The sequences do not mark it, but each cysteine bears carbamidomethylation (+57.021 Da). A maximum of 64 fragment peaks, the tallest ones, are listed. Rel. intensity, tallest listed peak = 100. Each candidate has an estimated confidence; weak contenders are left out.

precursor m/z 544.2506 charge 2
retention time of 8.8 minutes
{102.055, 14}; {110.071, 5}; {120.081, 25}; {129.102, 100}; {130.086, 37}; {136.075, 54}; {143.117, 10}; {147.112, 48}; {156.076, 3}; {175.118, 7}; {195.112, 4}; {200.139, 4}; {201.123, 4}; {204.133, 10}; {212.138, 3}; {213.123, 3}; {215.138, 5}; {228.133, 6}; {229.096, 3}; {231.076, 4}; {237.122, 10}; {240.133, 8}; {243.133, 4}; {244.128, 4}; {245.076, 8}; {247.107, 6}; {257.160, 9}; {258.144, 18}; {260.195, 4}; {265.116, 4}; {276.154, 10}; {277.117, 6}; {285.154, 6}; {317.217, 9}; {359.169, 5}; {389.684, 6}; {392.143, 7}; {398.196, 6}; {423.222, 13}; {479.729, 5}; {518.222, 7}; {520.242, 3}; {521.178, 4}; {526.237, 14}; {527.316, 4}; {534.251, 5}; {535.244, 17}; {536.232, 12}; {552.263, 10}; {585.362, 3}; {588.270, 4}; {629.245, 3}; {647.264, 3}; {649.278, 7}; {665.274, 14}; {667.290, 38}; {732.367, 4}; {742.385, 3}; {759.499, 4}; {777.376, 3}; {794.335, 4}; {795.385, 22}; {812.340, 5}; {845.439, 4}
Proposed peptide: [+27.9949]-TYKDEFEK
Chance of being right: 0.90
Lower-ranked matches: none found
Chemical formula: C49H70N10O18
Matched intensity: 74%
Species: Dictyostelium discoideum
Residues whose order the peaks leave open: none
Annotation:
* 102.055 = a1
* 120.081 = imm F
* 129.102 = y1-H2O
* 130.086 = y1-NH3
* 136.075 = imm Y
* 147.112 = y1
* 244.128 = int(KD)
* 245.076 = int(DE)
* 258.144 = y2-H2O
* 265.116 = a2
* 276.154 = y2
* 277.117 = int(EF)
* 389.684 = y6-NH3++
* 392.143 = int(DEF)
* 398.196 = y6++
* 423.222 = y3
* 479.729 = y7++
* 518.222 = b4-H2O
* 520.242 = int(KDEF)
* 534.251 = y4-H2O
* 535.244 = p-H2O++
* 536.232 = b4
* 552.263 = y4
* 647.264 = b5-H2O
* 649.278 = y5-H2O
* 665.274 = b5
* 667.290 = y5
* 777.376 = y6-H2O
* 794.335 = b6-H2O
* 795.385 = y6
* 812.340 = b6

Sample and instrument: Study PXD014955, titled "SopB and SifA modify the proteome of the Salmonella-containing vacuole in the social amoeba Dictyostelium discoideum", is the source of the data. The study covers Dictyostelium discoideum and Salmonella enterica subsp. enterica serovar Typhimurium str. 14028S. Recorded for this sample: fraction: gel slice 6. Digestion: trypsin. Tandem mass spectra were obtained on Q Exactive by means of HCD fragmentation.